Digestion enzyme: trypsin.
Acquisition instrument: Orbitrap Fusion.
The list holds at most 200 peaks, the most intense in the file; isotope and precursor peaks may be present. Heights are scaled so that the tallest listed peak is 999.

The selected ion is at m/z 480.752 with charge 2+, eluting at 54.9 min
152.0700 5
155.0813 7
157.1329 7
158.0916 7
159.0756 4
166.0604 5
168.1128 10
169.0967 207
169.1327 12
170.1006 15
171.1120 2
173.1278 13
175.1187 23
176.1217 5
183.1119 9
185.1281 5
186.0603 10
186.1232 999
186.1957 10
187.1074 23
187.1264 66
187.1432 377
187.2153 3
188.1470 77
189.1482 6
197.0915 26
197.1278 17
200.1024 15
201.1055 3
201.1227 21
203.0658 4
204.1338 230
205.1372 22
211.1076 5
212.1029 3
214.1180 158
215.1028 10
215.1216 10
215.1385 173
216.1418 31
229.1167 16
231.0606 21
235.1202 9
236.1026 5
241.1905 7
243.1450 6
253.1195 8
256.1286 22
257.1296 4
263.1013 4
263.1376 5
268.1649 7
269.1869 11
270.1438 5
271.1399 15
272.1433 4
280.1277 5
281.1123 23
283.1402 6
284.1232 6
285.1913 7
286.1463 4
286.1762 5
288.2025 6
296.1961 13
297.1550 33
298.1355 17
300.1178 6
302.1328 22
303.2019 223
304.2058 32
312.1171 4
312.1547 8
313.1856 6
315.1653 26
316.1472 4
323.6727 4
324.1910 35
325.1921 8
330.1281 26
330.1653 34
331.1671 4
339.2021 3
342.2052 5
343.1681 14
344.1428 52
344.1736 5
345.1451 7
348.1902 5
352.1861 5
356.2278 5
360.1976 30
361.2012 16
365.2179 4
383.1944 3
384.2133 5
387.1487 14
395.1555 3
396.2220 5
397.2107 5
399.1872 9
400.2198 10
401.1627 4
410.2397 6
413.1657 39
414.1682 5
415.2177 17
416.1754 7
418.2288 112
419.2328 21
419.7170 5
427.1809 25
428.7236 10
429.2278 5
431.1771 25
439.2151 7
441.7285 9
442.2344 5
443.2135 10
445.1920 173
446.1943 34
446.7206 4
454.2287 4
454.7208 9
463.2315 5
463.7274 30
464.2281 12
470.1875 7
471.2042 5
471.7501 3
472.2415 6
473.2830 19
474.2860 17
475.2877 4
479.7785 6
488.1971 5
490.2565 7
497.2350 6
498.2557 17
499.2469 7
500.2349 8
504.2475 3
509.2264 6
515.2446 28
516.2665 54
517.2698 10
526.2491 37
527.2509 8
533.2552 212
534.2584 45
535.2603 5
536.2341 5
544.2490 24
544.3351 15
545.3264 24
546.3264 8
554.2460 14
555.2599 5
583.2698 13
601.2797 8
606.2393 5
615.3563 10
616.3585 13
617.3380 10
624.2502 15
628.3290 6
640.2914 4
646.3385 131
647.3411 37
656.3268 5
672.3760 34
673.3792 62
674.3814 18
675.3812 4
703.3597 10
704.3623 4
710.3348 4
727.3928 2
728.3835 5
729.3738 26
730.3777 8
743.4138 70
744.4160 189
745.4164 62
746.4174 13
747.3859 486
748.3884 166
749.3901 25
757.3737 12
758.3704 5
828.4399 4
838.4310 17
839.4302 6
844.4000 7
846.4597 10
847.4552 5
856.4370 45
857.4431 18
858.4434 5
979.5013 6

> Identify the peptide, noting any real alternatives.
NVTIDDVGK (99%)

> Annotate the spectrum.
a2 (186.1232), y7 (747.3859), y2 (204.1338), y3 (303.2019), y5 (533.2552), int(TIDD) (445.1920), y7 M+1 (748.3884), b2 (214.1180), y6 (646.3385), y4 (418.2288), a2 M+1 (187.1264), int(IDD) (344.1428), y5 M+1 (534.2584), b5-NH3 (526.2491), y6 M+1 (647.3411), int(TIDD) M+1 (446.1943), int(TID) (330.1653), b3-H2O (297.1550), y3 M+1 (304.2058), y5-H2O (515.2446), b3 (315.1653), b2-NH3 (197.0915), int(DDV) (330.1281), y7-H2O (729.3738), y7 M+2 (749.3901), y2-NH3 (187.1074), y2 M+1 (205.1372), int(DD) (231.0606), int(VT) (201.1227), y4 M+1 (419.2328), b3-NH3 (298.1355), y8-NH3++ (415.2177), int(ID) (229.1167), int(DDVG) (387.1487), int(VT-CO) (173.1278), b7 (757.3737), y8 (846.4597), b2 M+1 (215.1216), y4-H2O (400.2198), int(DV) (215.1028), int(IDDV) (443.2135), int(VT-H2O) (183.1119), y7-H2O M+1 (730.3777), int(TID-H2O) (312.1547), b5-NH3 M+1 (527.2509), int(IDD) M+1 (345.1451), y3-H2O (285.1913), y6-H2O (628.3290), prec-NH3++ (472.2415), b4-H2O (410.2397), y3-NH3 (286.1762), y5 M+2 (535.2603), b7 M+1 (758.3704), int(DD-CO) (203.0658), y8-H2O (828.4399), int(TID) M+1 (331.1671), y6++ (323.6727), b6-H2O (640.2914), prec-H2O++ (471.7501)
Likely co-fragmented peptide: TLAGAAIGGAR [z=2] - y1 (175.1187), b2 (215.1385), y4 (360.1976), y5 (473.2830), y7 (615.3563), y8 (672.3760), y9 (743.4138)